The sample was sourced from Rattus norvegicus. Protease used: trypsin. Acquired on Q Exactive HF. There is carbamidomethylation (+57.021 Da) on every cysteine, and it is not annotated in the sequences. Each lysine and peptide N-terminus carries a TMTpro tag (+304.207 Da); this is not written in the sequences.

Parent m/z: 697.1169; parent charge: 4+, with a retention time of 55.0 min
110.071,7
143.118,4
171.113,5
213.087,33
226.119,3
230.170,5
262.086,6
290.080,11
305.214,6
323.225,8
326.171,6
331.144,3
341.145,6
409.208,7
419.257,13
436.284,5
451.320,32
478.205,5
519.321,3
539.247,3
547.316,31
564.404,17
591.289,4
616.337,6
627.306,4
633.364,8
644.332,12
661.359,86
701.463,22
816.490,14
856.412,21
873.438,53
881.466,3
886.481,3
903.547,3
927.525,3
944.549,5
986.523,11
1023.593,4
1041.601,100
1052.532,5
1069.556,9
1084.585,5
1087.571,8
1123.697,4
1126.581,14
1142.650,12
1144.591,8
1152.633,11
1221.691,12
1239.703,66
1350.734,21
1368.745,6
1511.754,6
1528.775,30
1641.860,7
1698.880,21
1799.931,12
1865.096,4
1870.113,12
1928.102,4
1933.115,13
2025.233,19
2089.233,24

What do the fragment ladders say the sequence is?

The 4+ precursor at m/z 697.1169 corresponds to a neutral mass of 2784.438 Da.

The y series is read from the C-terminus and starts from water plus a proton (19.018):
y1 451.320: +432.302 = K(+304.21)
y2 564.404: +113.084 = L/I
y3 701.463: +137.059 = H
y4 816.490: +115.027 = D
y5 944.549: +128.059 = Q
y6 1041.601: +97.052 = P
y7 1142.650: +101.049 = T
y8 1239.703: +97.053 = P
y9 1368.745: +129.042 = E
y10 1528.775: +160.030 = C(+57.02)
y11 1641.860: +113.085 = L/I
y12 1698.880: +57.020 = G
y13 1799.931: +101.051 = T
From the last y ion up to MH+: 985.51 = an unassigned stretch

From the N-terminus, the b series, with one proton (1.007) as its origin:
b1 419.257: +418.250 = N with the terminal +304.21
b2 547.316: +128.059 = Q
b3 661.359: +114.043 = N
b5 873.438: +212.079 = tentatively D + P, order unknown
b6 986.523: +113.085 = L/I
b7 1087.571: +101.048 = T
b8 1144.591: +57.020 = G

That gives NQN{212.079}LTGLCEPTPQDHLK; these steps do not settle the rest. Leu and Ile weigh the same, so both are written L.

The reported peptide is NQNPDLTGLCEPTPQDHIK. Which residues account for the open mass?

- PD: calculated 212.080, observed 212.079
Its calculated mass is 2784.436 Da, and the precursor gives 2784.438.

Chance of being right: 99%
Explained peaks: y1 at 451.320 | y2 at 564.404 | y3 at 701.463 | y4 at 816.490 | y5 at 944.549 | y6 at 1041.601 | y7 at 1142.650 | y8 at 1239.703 | y9 at 1368.745 | y10 at 1528.775 | y11 at 1641.860 | y12 at 1698.880 | y13 at 1799.931 | b1 at 419.257 | b2 at 547.316 | b3 at 661.359 | b5 at 873.438 | b6 at 986.523 | b7 at 1087.571 | b8 at 1144.591 | y5-NH3 at 927.525 | y6-H2O at 1023.593 | y8-H2O at 1221.691 | y9-H2O at 1350.734 | y10-NH3 at 1511.754 | b3-NH3 at 644.332 | b5-NH3 at 856.412 | b7-H2O at 1069.556 | b8-H2O at 1126.581 | a2 at 519.321 | a3 at 633.364 | internal GL-CO at 143.118 | internal GL at 171.113 | internal PD at 213.087 | internal PQ at 226.119 | internal CE-CO at 262.086 | internal CE at 290.080 | internal PDL at 326.171 | internal GLC at 331.144 | internal PQD at 341.145 | internal PQDH at 478.205 | internal PTPQD at 539.247 | internal PQDHI at 591.289 | immonium H at 110.071 | whole tag at 305.214